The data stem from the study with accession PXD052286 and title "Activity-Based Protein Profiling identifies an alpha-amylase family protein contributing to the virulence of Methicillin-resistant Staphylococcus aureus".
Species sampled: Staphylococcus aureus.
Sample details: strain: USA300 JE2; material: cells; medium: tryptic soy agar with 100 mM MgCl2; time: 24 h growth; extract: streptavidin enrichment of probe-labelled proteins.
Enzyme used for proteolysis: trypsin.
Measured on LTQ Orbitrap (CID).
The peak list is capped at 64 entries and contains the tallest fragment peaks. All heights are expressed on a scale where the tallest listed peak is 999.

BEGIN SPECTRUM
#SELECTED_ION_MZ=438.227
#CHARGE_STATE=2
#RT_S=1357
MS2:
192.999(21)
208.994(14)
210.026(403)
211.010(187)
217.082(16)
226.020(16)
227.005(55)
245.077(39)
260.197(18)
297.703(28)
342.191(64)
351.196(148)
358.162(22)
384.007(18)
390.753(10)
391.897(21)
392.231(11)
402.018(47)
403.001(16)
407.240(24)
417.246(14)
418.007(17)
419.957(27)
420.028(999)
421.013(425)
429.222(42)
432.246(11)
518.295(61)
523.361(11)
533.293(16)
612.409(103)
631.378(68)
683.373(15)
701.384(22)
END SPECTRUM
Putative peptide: DELTEIR [probable]
PTMs: none; Chemical formula: C36H62N10O15; Share of listed intensity explained: 9%; Bonds covered: 3 of 6; Precursor neutral mass: 874.439 Da; Order not shown by the fragments: D1-E2, E5-R7
Interpreted peaks: 631.378: y5, 518.295: y4, 429.222: prec-H2O++, 245.077: b2, 358.162: b3, 217.082: a2, 417.246: y3